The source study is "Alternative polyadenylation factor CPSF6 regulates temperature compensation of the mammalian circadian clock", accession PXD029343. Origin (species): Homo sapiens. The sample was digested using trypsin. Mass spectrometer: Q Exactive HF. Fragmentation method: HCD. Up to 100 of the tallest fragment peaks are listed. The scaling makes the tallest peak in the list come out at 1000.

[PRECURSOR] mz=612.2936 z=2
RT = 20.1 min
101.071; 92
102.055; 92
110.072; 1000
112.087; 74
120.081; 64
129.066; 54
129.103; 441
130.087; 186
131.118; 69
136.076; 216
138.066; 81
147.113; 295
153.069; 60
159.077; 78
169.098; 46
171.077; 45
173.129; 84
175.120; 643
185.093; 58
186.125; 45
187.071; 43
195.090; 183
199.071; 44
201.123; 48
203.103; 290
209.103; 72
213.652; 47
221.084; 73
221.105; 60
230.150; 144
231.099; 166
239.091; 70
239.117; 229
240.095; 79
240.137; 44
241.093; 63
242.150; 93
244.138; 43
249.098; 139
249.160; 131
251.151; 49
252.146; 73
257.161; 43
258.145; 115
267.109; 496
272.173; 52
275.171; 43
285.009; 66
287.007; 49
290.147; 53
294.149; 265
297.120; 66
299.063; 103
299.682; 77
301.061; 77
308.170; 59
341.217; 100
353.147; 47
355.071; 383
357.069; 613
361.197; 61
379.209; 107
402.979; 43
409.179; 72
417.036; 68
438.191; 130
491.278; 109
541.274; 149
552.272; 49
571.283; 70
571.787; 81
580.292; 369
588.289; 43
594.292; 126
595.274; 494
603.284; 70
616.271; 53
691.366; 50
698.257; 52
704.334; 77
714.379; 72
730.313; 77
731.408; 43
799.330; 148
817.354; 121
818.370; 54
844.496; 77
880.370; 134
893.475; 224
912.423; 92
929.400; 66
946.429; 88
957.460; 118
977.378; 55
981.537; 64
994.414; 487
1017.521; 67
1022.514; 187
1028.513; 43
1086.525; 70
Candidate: HETTFNSIM[Oxidation]K [99%]
Formula: C52H82N14O18S
Error: +6.1 ppm
Cleavages seen: 7 of 9
Precursor neutral mass: 1222.573 Da
Specificity: one end was not made by the enzyme
Residues the ladder does not order: T3-F5
Labelled peaks:
m/z 147.113: y1
m/z 294.149: y2
m/z 957.460: y8
m/z 1086.525: y9
m/z 267.109: b2
m/z 616.271: b5
m/z 730.313: b6
m/z 817.354: b7
m/z 409.179: b7++
m/z 129.103: y1-H2O
m/z 130.087: y1-NH3
m/z 230.150: y2-CH4SO
m/z 893.475: y8-CH4SO
m/z 1022.514: y9-CH4SO
m/z 249.098: b2-H2O
m/z 799.330: b7-H2O
m/z 912.423: b8-H2O
m/z 239.117: a2
m/z 580.292: prec-CH4SO++
m/z 603.284: prec-H2O++
m/z 102.055: imm. E
m/z 110.072: imm. H
m/z 120.081: imm. F